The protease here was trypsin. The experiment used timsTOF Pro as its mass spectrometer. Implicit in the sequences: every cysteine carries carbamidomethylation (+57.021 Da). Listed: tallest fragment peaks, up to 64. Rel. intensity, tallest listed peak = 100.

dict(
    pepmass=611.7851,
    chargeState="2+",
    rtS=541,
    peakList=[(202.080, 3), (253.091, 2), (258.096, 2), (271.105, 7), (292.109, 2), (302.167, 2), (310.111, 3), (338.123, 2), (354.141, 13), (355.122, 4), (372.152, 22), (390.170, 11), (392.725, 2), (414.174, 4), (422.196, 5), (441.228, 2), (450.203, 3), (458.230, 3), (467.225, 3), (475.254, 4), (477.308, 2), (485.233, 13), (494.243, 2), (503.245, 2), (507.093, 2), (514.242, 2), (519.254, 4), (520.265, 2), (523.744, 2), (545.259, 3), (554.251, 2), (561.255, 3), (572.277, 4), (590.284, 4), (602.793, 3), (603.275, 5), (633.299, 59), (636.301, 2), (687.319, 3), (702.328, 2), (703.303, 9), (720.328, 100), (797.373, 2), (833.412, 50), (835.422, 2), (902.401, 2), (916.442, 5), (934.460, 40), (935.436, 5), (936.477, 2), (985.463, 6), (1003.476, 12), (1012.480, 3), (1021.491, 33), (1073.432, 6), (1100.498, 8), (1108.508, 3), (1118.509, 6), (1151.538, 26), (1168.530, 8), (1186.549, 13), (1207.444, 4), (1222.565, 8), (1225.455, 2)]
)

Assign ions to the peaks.
y4	519.254
y6 +GG	633.299
y7 +S	720.328
y8 +L	833.412
y9 +T	934.460
y10 +S	1021.491
y11 +S	1108.508
b2 +NS	202.080
b5 +STL	503.245
b6 +S	590.284
y7-H2O	702.328
y7-NH3	703.303
y9-H2O	916.442
y10-H2O	1003.476
b3-H2O	271.105
b4-H2O	372.152
b5-H2O	485.233
b6-H2O	572.277
b10-H2O	902.401
a5	475.254
prec-H2O++	602.793
prec-NH3++	603.275
prec	1222.565

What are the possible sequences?
NSSTLSGGESQR [almost certain]

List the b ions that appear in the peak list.
b2, b5 and b6.

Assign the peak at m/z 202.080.
The ion observed at m/z 202.080 is b2. It represents the first 2 residues (NS), charge 1+.

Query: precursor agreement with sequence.
Calculated m/z 611.7866 implies an error of -2.4 ppm.

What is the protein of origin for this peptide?
UvrABC system protein A (SAMN05444388_105175, A0A1M7BNG6), residues 474 to 485 (shared; other genes: 1).